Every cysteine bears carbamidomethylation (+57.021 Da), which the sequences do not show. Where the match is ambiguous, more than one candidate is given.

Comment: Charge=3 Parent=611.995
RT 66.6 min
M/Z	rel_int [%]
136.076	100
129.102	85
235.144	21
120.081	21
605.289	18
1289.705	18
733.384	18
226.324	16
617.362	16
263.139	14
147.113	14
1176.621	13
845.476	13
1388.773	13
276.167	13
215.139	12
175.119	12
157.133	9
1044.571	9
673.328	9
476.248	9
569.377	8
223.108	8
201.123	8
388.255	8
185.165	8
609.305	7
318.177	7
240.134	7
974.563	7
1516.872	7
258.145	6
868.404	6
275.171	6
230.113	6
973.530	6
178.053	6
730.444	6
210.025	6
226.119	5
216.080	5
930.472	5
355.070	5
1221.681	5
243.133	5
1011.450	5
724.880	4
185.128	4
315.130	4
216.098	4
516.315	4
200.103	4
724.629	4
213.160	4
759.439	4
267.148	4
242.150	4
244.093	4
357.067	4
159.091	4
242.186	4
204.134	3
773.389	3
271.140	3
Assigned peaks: y1 +K (147.11) | y2 +Q (275.17) | y3 +L (388.26) | y4 +Q (516.32) | y5 +T (617.36) | y6 +I (730.44) | y7 +D (845.48) | y8 +Q (973.53) | y9 +A (1044.57) | b2 +VY (263.14) | y1-H2O (129.10) | y2-NH3 (258.15) | b7-H2O (673.33) | b8-NH3 (773.39) | a2 (235.14) | VGN internal (271.14) | AQD internal (315.13) | Y immonium (136.08)
Best candidate: VYVGNASVAQDITQLQK 0.99
Formula: C80H132N22O27; Monoisotopic mass: 1832.9632 Da; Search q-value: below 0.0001; Source protein: Dual specificity protein phosphatase (Dusp3, A0ABK0LDS2); Residues: 63-79; Protein's organism: Rattus norvegicus; Precursor neutral mass: 1832.963 Da; Order taken from the database: V1-Y2, V3-V8

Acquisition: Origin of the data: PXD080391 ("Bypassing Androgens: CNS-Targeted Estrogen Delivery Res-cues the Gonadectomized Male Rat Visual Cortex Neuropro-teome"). Biological source: Rattus norvegicus. Sample conditions: strain: Brown Norway; material: visual cortex. Enzymatic digestion was performed using trypsin. MS/MS acquired on Orbitrap Exploris 480.